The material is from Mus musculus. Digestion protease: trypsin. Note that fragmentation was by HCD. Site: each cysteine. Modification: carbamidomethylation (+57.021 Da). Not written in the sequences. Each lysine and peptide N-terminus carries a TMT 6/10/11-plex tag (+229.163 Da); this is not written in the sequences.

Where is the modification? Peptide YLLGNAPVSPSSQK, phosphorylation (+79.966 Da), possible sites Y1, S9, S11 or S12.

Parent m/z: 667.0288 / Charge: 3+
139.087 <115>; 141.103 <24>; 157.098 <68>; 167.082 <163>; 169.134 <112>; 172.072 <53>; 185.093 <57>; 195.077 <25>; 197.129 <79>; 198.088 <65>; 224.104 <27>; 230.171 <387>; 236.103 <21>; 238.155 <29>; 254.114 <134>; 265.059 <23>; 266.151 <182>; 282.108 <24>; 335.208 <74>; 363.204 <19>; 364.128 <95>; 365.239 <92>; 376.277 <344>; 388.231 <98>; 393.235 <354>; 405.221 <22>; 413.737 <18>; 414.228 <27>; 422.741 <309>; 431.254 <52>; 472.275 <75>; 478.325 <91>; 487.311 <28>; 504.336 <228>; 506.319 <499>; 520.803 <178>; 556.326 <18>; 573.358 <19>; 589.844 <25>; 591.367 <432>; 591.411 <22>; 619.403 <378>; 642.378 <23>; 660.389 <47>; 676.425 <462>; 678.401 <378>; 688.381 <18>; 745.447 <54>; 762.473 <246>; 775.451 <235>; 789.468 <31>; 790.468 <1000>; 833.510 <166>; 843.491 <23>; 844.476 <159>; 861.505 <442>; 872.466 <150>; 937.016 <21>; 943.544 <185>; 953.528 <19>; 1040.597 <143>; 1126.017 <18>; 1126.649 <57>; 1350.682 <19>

With the modification on S9 there is a fit to y5^2 at 388.231, y4 at 678.401 and y5 at 775.451; with it on S11 there is not. There is a fit between y3 at 591.367, y4 at 678.401 and y5 at 775.451 and S9, and none between y3 at 591.367, y4 at 678.401 and y5 at 775.451 and S12. The evidence from b2 at 506.319, b4 at 676.425 and b5 at 790.468 fits S9 and not Y1. S9 is the modified position, so the peptide reads YLLGNAPVS(ph)PSSQK.

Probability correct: 99%
Ion assignments: 157.098 -> int PS-CO; 167.082 -> int PS-H2O; 169.134 -> int PV-CO; 172.072 -> int GN; 185.093 -> int PS; 197.129 -> int PV; 230.171 -> tag ion; 265.059 -> int S(ph)P; 364.128 -> int PVS(ph); 365.239 -> a1; 376.277 -> y1; 388.231 -> y5^2; 393.235 -> b1; 422.741 -> y6-H3PO4^2; 472.275 -> y7-H3PO4^2; 478.325 -> a2; 487.311 -> y2-NH3; 504.336 -> y2; 506.319 -> b2; 520.803 -> y8-H3PO4^2; 556.326 -> y9-H3PO4^2; 573.358 -> y3-H2O; 591.367 -> y3; 591.411 -> a3; 619.403 -> b3; 660.389 -> y4-H2O; 676.425 -> b4; 678.401 -> y4; 762.473 -> a5; 775.451 -> y5; 790.468 -> b5; 833.510 -> a6; 843.491 -> b6-H2O; 844.476 -> b6-NH3; 861.505 -> b6; 943.544 -> y7-H3PO4; 1040.597 -> b8-NH3; 1126.649 -> b9-H3PO4